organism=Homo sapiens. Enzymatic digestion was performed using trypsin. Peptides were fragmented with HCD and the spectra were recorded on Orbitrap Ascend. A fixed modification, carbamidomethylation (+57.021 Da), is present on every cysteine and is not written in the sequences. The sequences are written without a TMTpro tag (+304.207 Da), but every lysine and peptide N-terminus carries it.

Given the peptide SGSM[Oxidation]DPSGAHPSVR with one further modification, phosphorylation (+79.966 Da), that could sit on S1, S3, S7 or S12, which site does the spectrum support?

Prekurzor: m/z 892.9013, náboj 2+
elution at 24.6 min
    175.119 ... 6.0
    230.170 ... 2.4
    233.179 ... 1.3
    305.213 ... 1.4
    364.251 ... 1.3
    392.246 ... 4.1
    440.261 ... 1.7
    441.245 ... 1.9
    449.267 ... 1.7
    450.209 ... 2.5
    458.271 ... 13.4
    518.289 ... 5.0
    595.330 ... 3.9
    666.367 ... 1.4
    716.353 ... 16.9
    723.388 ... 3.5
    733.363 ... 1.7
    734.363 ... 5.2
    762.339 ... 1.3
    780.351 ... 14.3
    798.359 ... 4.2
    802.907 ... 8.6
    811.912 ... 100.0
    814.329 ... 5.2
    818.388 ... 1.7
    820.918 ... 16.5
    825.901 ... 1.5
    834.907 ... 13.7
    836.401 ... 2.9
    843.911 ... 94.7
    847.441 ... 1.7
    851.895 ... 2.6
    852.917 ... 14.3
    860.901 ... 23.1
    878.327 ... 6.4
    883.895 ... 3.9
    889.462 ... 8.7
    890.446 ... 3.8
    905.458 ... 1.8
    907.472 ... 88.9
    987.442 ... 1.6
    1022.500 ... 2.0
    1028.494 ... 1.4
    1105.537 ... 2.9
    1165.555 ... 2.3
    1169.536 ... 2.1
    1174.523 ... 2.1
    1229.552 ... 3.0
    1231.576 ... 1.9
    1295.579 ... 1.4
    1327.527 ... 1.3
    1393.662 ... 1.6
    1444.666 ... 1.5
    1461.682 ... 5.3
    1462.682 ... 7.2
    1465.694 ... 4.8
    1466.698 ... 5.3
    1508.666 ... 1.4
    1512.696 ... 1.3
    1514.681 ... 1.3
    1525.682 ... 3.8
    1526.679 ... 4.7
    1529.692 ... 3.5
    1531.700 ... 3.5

Site: S3. Peptide: SGS[Phospho]M[Oxidation]DPSGAHPSVR. Ion(s) b(1) at 392.246 and b(2) at 449.267: match for S3, no match for S1. A fit to b(5) at 878.327, y(9) at 907.472 and y(11) at 1169.536 is obtained with S3 and not with S7. The evidence from y(4) at 458.271, b(5) at 878.327 and y(9) at 907.472 fits S3 and not S12.

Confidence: very strong
Fragment matches: 175.119: y(1) | 458.271: y(4) | 595.330: y(5) | 666.367: y(6) | 723.388: y(7) | 907.472: y(9) | 1022.500: y(10) | 1169.536: y(11) | 392.246: b(1) | 449.267: b(2) | 878.327: b(5) | 1327.527: b(10) | 440.261: y(4)-H2O | 441.245: y(4)-NH3 | 889.462: y(9)-H2O | 890.446: y(9)-NH3 | 1105.537: y(11)-CH4SO | 1295.579: y(13)-H3PO4 | 518.289: b(3)-H3PO4 | 780.351: b(5)-H3PO4 | 814.329: b(5)-CH4SO | 1229.552: b(10)-H3PO4 | 1512.696: b(13)-H3PO4 | 364.251: a(1) | 843.911: parent-H3PO4(2+) | 860.901: parent-CH4SO(2+) | 883.895: parent-H2O(2+) | 450.209: PSGAH internal | 305.213: tag ion